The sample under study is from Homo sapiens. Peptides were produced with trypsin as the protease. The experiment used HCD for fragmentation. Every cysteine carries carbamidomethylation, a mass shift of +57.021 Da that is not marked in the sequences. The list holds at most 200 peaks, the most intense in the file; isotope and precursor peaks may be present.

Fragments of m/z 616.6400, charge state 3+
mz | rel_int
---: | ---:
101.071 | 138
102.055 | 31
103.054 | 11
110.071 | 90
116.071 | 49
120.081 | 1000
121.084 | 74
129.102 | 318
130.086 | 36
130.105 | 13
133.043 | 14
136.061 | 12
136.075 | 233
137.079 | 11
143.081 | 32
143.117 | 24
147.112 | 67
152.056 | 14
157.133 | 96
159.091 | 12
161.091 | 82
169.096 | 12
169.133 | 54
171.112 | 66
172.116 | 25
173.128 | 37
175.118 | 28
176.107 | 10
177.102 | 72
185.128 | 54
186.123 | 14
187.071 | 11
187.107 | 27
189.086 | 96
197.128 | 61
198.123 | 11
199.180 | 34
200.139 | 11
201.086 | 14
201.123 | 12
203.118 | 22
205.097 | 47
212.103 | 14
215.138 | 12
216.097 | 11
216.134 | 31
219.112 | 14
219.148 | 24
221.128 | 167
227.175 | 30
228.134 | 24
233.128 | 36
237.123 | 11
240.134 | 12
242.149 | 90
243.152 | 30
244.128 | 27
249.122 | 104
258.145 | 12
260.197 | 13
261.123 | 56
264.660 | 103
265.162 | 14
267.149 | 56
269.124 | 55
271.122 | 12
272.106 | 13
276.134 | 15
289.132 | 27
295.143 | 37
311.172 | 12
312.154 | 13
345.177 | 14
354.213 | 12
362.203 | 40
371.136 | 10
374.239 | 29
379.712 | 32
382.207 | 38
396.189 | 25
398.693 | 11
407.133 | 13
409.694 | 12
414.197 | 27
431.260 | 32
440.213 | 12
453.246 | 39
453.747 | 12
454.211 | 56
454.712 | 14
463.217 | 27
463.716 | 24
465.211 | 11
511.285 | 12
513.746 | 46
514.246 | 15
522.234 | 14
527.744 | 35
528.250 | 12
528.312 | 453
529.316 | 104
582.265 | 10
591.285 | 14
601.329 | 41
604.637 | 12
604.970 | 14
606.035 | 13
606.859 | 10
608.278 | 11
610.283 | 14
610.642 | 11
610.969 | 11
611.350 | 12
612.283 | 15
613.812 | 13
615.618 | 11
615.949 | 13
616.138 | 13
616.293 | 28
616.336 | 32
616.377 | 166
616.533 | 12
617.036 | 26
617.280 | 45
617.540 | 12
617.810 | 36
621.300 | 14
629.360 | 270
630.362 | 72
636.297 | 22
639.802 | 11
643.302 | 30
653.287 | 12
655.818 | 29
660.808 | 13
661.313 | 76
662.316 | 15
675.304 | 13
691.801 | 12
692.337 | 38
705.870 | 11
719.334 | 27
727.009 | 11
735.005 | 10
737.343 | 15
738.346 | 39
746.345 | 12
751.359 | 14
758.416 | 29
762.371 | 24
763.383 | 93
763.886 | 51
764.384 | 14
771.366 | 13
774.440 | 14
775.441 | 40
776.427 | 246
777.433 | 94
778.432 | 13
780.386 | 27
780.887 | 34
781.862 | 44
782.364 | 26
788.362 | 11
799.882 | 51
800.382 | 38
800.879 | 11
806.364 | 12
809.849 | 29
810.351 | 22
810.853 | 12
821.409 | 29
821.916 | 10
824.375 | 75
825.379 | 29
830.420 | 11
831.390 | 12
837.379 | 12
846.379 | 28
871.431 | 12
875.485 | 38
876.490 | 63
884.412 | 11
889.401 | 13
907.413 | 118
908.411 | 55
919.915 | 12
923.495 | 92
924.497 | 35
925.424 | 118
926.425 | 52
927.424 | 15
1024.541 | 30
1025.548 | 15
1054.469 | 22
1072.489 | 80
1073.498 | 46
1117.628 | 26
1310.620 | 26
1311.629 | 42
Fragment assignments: 120.081 -> imm F; 528.312 -> y_5; 129.102 -> y_1-H2O; 629.360 -> y_6; 776.427 -> y_7; 136.075 -> imm Y; 221.128 -> internal TF-CO; 925.424 -> b_9; 907.413 -> b_9-H2O; 249.122 -> internal TF; 529.316 -> y_5 isotope; 264.660 -> y_5²⁺; 189.086 -> b_2; 777.433 -> y_7 isotope; 923.495 -> y_8; 161.091 -> a_2; 1072.489 -> b_10; 661.313 -> b_7; 824.375 -> b_8; 121.084 -> imm F isotope; 630.362 -> y_6 isotope; 147.112 -> y_1; 454.211 -> b_9-H2O²⁺; 267.149 -> internal FF-CO; 269.124 -> internal PGN; 908.411 -> b_9-H2O isotope; 926.425 -> b_9 isotope; 1073.498 -> b_10 isotope; 453.246 -> y_8-H2O²⁺; 382.207 -> internal PGNL; 295.143 -> internal FF; 130.086 -> y_1-NH3; 924.497 -> y_8 isotope; 527.744 -> b_10-H2O²⁺; 379.712 -> y_7-H2O²⁺; 431.260 -> y_4; 216.134 -> y_4²⁺; 643.302 -> b_7-H2O; 1024.541 -> y_9; 374.239 -> y_3; 821.409 -> y_15-H2O²⁺; 758.416 -> y_7-H2O; 825.379 -> b_8 isotope; 244.128 -> internal N(+0.98)K; 463.217 -> b_9²⁺; 414.197 -> b_4-H2O; 396.189 -> internal TFF; 463.716 -> b_9²⁺ isotope; 228.134 -> internal NL; 927.424 -> b_9 2nd isotope; 662.316 -> b_7 isotope; 1025.548 -> y_9 isotope; 454.712 -> b_9-H2O²⁺ isotope; 265.162 -> y_5²⁺ isotope; 345.177 -> internal TN(+0.98)K; 610.283 -> b_11²⁺; 186.123 -> internal KG; 130.105 -> y_1-H2O isotope; 260.197 -> y_2; 660.808 -> b_12²⁺; 778.432 -> y_7 2nd isotope; 611.350 -> y_6-H2O; 806.364 -> b_8-H2O; 453.747 -> y_8-H2O²⁺ isotope; 528.250 -> b_10-H2O²⁺ isotope; 511.285 -> y_5-NH3; 137.079 -> imm Y isotope; 200.139 -> internal NL-CO; 610.642 -> precursor-H2O³⁺; 830.420 -> y_15²⁺; 610.969 -> precursor-NH3³⁺; 821.916 -> y_15-H2O²⁺ isotope
Call: STN(+0.98)KGTAYTFFTPGNLK [highly likely, 90%]
Modified residues: deamidation on N3; Protein: Probable ATP-dependent RNA helicase DDX17 (DDX17, Q92841); Location: 512-528; Residues the ladder does not order: S1-T2, N3-A7